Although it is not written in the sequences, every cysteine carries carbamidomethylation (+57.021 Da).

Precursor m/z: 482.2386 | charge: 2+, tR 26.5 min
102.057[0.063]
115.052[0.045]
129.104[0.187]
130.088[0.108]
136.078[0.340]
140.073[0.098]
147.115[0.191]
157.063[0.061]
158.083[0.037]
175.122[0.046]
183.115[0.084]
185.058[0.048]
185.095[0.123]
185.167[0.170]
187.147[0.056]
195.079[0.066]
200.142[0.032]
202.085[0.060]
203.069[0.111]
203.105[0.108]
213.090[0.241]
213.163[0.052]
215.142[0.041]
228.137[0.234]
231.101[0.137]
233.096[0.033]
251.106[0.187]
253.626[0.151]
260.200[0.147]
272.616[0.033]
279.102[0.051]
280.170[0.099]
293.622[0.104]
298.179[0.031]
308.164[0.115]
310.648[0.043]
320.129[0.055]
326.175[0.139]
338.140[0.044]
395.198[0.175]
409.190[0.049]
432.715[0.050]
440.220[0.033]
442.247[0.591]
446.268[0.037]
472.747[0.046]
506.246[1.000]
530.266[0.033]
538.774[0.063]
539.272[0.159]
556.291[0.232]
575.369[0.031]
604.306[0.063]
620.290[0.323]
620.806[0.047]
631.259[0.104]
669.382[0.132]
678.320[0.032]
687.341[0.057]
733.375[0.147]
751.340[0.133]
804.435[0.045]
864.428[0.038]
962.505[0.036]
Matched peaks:
a1+ 102.057
y1+ 175.122
a2+ 203.105
b2-H2O+ 213.090
b2+ 231.101
y4++ 253.626
y5++ 310.648
b3-H2O+ 326.175
y3+ 409.190
b4-H2O+ 440.220
y4-CH4SO+ 442.247
y4+ 506.246
y5-CH4SO+ 556.291
y5+ 620.290
y6+ 733.375
Rank 1: ETLNPSM(ox)R
Match confidence: confident
Molecular formula: C38H66N12O15S
Monoisotopic mass: 962.4491 Da
Error: +14.0 ppm
Matched intensity: 43%
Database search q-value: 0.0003
Protein's organism: Carnobacterium maltaromaticum
Observed mass: 962.463 Da
Residues the ladder does not order: E1-T2, S6-M7

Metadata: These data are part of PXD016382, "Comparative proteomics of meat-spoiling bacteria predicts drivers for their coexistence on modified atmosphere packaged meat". Sample conditions: material: bacterial cells; medium: meat simulation medium; time: exponential growth phase. The proteins were cleaved with trypsin. Recorded with HCD fragmentation (instrument: Q Exactive HF-X).